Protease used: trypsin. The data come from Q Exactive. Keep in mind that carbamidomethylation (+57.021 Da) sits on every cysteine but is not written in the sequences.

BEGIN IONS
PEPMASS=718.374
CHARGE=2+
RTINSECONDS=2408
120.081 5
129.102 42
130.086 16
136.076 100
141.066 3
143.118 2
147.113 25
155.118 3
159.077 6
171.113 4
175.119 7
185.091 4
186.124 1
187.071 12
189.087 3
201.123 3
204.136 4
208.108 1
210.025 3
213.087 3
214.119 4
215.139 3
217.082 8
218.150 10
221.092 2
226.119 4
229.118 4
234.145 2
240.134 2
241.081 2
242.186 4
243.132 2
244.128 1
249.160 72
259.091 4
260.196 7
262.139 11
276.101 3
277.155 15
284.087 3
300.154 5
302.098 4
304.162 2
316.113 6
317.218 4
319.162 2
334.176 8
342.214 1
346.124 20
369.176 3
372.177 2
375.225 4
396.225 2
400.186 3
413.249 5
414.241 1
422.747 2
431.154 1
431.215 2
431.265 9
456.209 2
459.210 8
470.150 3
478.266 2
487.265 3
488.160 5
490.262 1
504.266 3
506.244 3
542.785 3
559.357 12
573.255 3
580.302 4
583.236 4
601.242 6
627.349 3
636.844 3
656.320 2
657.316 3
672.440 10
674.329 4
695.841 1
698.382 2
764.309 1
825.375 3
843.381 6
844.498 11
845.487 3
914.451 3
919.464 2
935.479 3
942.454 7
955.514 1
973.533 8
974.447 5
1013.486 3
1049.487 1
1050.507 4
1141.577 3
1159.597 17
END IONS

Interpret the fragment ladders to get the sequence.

The 2+ precursor at m/z 718.374 corresponds to a neutral mass of 1434.733 Da.

The y series goes from the C-terminus, and its starting value is water plus a proton (19.018):
y1 147.113: +128.095 = K
y2 218.150: +71.037 = A
y3 317.218: +99.068 = V
y4 431.265: +114.047 = N
y5 559.357: +128.092 = K
y6 672.440: +113.083 = L/I
y? 973.533: +301.093 = possibly D + W
y? 1159.597: +186.064 = possibly W, or A + D, or E + G
Delta mass, final y ion to intact peptide (MH+): 276.14 = possibly L/I + Y

b ions read from the N-terminal end; the starting point is a proton (1.007):
b2 277.155: +276.148 = possibly L/I + Y
b3 334.176: +57.021 = G
b? 764.309: +430.133 = a gap that this step does not resolve

Joining the ladders at b 334.176 and y 973.533: 129.04 = E

The steps fix {276.148}GE{301.093}LKNVAK, where a mass stands for residues that they leave open. Any L could be I.

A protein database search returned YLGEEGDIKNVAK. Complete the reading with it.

YL accounts for the 276.148 gap (calc. 276.147).
EGD accounts for the 301.093 gap (calc. 301.091).
The peptide's calculated mass is 1434.735 Da.

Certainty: 0.99
Peak annotations:
y1-H2O+ 129.102
y1-NH3+ 130.086
imm. Y 136.076
int LG-CO 143.118
y1+ 147.113
int GE-CO 159.077
int LG 171.113
int NV-CO 186.124
int GE 187.071
y2-NH3+ 201.123
int NV 214.119
y2+ 218.150
int DI 229.118
int EE-H2O 241.081
int IK 242.186
a2+ 249.160
int EE 259.091
b2+ 277.155
int EGD-H2O 284.087
int LGE 300.154
int EGD 302.098
int GEE 316.113
y3+ 317.218
b3+ 334.176
int KNV 342.214
y4-H2O+ 413.249
y8++ 422.747
y4+ 431.265
y9-H2O++ 478.266
y9++ 487.265
y10-H2O++ 542.785
y5+ 559.357
y11++ 580.302
y12++ 636.844
y6+ 672.440
b7+ 764.309
y9-H2O+ 955.514
y9+ 973.533
y11-H2O+ 1141.577
y11+ 1159.597